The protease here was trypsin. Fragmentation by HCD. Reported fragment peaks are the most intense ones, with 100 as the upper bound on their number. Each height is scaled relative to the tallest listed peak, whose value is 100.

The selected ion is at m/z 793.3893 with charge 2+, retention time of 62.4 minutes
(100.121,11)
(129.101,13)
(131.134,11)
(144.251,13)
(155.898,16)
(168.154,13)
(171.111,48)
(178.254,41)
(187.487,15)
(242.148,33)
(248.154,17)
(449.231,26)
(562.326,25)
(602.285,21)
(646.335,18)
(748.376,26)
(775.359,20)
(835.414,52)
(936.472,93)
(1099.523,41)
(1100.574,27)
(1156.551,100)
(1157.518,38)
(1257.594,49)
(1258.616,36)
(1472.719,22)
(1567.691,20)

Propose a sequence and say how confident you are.
1) IGASTGYTSGELNSTK, 99%

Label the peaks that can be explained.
{"129.101": "y_1-H2O", "171.111": "b_2", "242.148": "b_3", "449.231": "y_4", "562.326": "y_5", "748.376": "y_7", "835.414": "y_8", "936.472": "y_9", "1099.523": "y_10", "1156.551": "y_11", "1257.594": "y_12"}

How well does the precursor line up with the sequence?
We calculate m/z 793.3888, so the error is +0.6 ppm.

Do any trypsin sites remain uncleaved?
None present.

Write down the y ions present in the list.
y4, y5, y7, y8, y9, y10, y11 and y12.